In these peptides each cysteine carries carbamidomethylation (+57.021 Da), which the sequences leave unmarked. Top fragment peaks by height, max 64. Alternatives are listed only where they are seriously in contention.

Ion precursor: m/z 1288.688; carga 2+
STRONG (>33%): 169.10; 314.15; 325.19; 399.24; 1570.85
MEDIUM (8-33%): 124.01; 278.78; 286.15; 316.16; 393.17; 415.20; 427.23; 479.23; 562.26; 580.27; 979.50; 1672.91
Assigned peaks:
- 1570.85: y16
- 314.15: b5
- 427.23: b6
- 286.15: a5
- 399.24: a6
- 479.23: internal PAFY
- 580.27: internal PAFYT
Possible sequences:
  AGGAGIPAFYTPTAVGTVLQTGGQITK (confidence 60%)
  something else (confidence 40%)
Observed mass: 2575.361 Da

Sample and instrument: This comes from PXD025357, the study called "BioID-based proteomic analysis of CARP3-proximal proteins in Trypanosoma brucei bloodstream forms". The material is from Trypanosoma brucei. Sample conditions: material: cells; time: bloodstream form. Protease for the digest: trypsin. Instrument: Q Exactive. Where isotope peaks gave a fragment's charge, it was converted to its singly charged m/z.